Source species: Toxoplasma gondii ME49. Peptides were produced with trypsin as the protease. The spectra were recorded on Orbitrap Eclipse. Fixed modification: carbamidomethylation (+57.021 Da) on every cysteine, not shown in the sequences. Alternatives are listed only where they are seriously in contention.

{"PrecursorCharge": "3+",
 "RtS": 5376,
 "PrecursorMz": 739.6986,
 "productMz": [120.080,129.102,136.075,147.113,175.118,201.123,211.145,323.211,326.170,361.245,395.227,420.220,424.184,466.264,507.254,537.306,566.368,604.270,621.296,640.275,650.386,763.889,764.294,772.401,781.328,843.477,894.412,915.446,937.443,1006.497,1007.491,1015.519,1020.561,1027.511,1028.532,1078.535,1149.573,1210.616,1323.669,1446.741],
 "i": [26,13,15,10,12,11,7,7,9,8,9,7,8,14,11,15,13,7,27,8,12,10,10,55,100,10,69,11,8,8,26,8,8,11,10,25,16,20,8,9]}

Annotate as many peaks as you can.
175.118,y1
420.220,y4
507.254,y5
621.296,y6
781.328,y7
894.412,y8
1007.491,y9
1078.535,y10
1149.573,y11
1446.741,y14
772.401,y15^2+
1210.616,b13
604.270,y6-NH3
763.889,y15-NH3^2+
937.443,b10-H2O
201.123,internal-SL
395.227,internal-PPSL
466.264,internal-PPSLA
537.306,internal-PPSLAA

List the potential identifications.
GNSSLTNPPSLAALLCNSSGTR
Confidence in the match: 90%

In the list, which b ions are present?
b13.

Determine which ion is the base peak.
mz=781.328; ion=y7; description=the last 7 residues (CNSSGTR), charge 1+

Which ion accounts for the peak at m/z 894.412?
m/z 894.412: y8, the last 8 residues (LCNSSGTR), charge 1+.

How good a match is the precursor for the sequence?
Against the calculated m/z of 739.7025, the error is -5.2 ppm.